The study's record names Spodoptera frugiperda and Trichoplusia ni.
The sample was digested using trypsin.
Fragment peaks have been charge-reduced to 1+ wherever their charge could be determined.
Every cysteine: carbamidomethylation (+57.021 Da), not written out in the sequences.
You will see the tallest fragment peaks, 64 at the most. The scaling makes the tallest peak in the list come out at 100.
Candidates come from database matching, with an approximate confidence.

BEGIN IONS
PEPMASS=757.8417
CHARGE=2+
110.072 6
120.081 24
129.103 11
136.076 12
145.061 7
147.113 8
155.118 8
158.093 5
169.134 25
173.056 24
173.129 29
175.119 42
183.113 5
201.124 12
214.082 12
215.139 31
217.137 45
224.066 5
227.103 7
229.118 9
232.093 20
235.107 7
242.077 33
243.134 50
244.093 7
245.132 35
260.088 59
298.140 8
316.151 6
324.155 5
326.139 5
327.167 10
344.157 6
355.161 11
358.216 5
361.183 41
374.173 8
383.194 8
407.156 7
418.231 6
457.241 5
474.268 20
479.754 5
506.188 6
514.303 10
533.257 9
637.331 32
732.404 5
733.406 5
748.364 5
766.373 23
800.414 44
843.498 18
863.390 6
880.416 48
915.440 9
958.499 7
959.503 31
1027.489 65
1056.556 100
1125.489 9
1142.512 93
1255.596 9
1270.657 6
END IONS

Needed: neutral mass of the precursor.
The m/z less the proton mass (1.00728), all multiplied by 2, is 1513.669 Da.

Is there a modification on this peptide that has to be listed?
Modifications to report: none.

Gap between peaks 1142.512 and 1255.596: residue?
Taking the difference yields 113.084, in agreement with leucine or isoleucine (L/I), residue mass 113.084.

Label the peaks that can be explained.
120.081 imm(F), 136.076 imm(Y), 145.061 a2, 158.093 y1-NH3, 173.056 b2, 173.129 int(SI-CO), 175.119 y1, 183.113 int(SI-H2O), 201.124 int(SI), 229.118 int(ID), 232.093 a3, 242.077 b3-H2O, 244.093 int(NE), 260.088 b3, 298.140 int(SID-H2O), 316.151 int(SID), 344.157 y3-NH3, 355.161 b4-H2O, 361.183 y3, 407.156 int(NEY), 457.241 y4-NH3, 474.268 y4, 506.188 int(DFNE), 637.331 y5, 748.364 y6-H2O, 766.373 y6, 863.390 y7-NH3, 880.416 y7, 1027.489 y8, 1125.489 y9-NH3, 1142.512 y9, 1255.596 y10

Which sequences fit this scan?
1) DGSIDFNEYIGER (prob. 99%)

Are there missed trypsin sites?
There are none.

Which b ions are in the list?
b2 and b3.